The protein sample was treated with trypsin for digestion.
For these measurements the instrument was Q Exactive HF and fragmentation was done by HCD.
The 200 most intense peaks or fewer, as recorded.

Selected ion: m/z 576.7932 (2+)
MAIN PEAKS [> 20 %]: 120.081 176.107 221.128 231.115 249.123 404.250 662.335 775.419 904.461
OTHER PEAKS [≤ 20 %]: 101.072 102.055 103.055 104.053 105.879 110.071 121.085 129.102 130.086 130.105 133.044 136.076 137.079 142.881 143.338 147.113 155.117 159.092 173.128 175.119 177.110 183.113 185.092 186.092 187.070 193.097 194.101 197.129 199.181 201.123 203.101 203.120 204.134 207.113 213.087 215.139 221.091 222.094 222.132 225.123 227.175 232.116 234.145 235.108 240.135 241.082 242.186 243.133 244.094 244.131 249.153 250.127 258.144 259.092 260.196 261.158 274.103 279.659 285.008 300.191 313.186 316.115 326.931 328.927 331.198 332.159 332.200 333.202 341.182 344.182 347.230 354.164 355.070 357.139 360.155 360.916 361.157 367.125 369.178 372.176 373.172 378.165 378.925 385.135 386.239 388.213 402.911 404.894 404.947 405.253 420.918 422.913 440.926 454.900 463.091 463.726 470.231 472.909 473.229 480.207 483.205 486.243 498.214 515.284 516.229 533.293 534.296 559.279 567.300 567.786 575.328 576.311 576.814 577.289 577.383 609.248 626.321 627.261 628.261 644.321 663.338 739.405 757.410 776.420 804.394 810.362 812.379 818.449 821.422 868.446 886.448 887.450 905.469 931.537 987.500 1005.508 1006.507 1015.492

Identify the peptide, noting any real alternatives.
FTELEEGSLK (confidence 0.99)

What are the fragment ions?
102.055	imm. E
120.081	imm. F
121.085	imm. F isotope
129.102	y1-H2O
130.086	y1-NH3
130.105	y1-H2O isotope
147.113	y1
173.128	internal-SL-CO
183.113	internal-SL-H2O
187.070	internal-EG
201.123	internal-SL
215.139	internal-EL-CO
221.128	a2
222.132	a2 isotope
225.123	internal-EL-H2O
231.115	b2-H2O
232.116	b2-H2O isotope
241.082	internal-EE-H2O
242.186	y2-H2O
243.133	internal-EL
249.123	b2
250.127	b2 isotope
258.144	y5-H2O++
259.092	internal-EE
260.196	y2
274.103	internal-EGS
316.115	internal-EEG
344.182	internal-TEL
347.230	y3
354.164	internal-ELE-H2O
360.155	b3-H2O
361.157	b3-H2O isotope
372.176	internal-ELE
378.165	b3
386.239	y4-H2O
388.213	y7++
404.250	y4
405.253	y4 isotope
515.284	y5-H2O
533.293	y5
534.296	y5 isotope
567.786	parent-H2O++
644.321	y6-H2O
662.335	y6
663.338	y6 isotope
757.410	y7-H2O
775.419	y7
776.420	y7 isotope
886.448	y8-H2O
887.450	y8-H2O isotope
904.461	y8
905.469	y8 isotope
987.500	y9-H2O
1005.508	y9
1006.507	y9 isotope

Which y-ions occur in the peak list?
y1, y2, y3, y4, y5, y6, y7, y8 and y9.

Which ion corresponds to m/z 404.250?
Identity of m/z 404.250: y4 - the last 4 residues (GSLK), charge 1+.

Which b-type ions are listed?
b2 and b3.